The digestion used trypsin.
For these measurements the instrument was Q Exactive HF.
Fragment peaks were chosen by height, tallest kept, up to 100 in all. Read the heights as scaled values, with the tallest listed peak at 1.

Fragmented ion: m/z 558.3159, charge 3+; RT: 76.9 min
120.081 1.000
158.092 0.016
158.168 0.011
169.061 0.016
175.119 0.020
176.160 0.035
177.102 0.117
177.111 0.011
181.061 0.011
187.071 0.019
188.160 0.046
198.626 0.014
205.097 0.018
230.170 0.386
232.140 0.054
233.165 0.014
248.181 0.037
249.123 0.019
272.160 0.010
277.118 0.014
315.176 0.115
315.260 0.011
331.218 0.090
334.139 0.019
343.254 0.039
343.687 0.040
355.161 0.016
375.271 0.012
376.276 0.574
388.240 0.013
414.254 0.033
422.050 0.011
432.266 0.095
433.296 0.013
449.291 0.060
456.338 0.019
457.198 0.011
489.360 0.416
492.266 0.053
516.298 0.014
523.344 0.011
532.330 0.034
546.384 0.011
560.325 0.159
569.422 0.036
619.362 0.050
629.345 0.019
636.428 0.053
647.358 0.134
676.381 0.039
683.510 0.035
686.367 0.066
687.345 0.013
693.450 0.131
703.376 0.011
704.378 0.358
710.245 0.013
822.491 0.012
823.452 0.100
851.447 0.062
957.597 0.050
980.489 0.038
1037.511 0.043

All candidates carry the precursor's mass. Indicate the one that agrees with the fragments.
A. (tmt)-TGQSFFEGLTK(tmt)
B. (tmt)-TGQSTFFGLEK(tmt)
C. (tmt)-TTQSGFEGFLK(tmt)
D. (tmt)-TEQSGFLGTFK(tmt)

C fits best.

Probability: 99%
Explained peaks:
immonium F: 120.081
EG-H2O internal: 169.061
GF-CO internal: 177.102
EG internal: 187.071
GF internal: 205.097
cleaved tag: 230.170
FE-CO internal: 249.123
FE internal: 277.118
b1: 331.218
GFE internal: 334.139
y1: 376.276
b2-H2O: 414.254
b2: 432.266
y2: 489.360
a3: 532.330
b3: 560.325
a4: 619.362
b4-H2O: 629.345
y3: 636.428
b4: 647.358
a5: 676.381
b5-H2O: 686.367
b5-NH3: 687.345
y4: 693.450
b5: 704.378
y5: 822.491
a6: 823.452
b6: 851.447
b7: 980.489
b8: 1037.511